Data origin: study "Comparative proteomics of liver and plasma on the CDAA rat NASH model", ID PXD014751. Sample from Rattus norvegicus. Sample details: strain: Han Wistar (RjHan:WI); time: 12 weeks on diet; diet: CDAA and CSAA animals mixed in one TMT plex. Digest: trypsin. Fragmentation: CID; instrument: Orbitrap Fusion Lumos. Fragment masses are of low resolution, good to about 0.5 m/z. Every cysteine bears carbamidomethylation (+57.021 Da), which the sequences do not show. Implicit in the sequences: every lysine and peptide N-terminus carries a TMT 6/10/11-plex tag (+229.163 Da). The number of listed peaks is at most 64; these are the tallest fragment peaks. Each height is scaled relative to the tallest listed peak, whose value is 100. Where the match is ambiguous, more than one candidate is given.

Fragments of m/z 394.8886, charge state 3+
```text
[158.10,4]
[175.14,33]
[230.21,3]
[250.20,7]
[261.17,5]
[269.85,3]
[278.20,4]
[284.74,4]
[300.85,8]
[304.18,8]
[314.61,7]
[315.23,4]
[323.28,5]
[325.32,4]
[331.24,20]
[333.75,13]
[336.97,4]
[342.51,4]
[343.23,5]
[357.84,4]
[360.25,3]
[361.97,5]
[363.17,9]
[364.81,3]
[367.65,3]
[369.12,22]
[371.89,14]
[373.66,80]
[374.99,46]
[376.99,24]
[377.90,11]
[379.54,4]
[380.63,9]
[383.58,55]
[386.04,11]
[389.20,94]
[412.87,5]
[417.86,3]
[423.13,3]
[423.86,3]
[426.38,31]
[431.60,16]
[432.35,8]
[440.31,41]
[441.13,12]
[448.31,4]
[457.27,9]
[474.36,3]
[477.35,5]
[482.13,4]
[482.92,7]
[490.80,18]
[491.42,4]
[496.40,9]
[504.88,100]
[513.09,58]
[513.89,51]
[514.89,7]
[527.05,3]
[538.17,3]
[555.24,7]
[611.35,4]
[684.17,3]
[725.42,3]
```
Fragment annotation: 175.14 is y1 +R, 304.18 is y2 +E, 555.24 is y4 +NH, 278.20 is y4^2, 684.17 is y5 +E, 343.23 is b1 +I, 371.89 is b4^2 +REN, 440.31 is b5^2 +H, 504.88 is b6^2 +E, 333.75 is y5-H2O^2, 363.17 is b4-NH3^2 or b4-H2O^2, 389.20 is precursor-H2O^3
Peptide: IRENHER [99%]
Mods: only the fixed ones
Molecular formula: C46[13C]4H84N17[15N]O15
Calculated monoisotopic mass: 1181.6468 Da
Mass error: -2.4 ppm
Matched intensity: 34%
Backbone bonds with an ion: 6 of 6
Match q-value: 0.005
Precursor neutral mass: 1181.644 Da
Order not fixed by the main ion series: none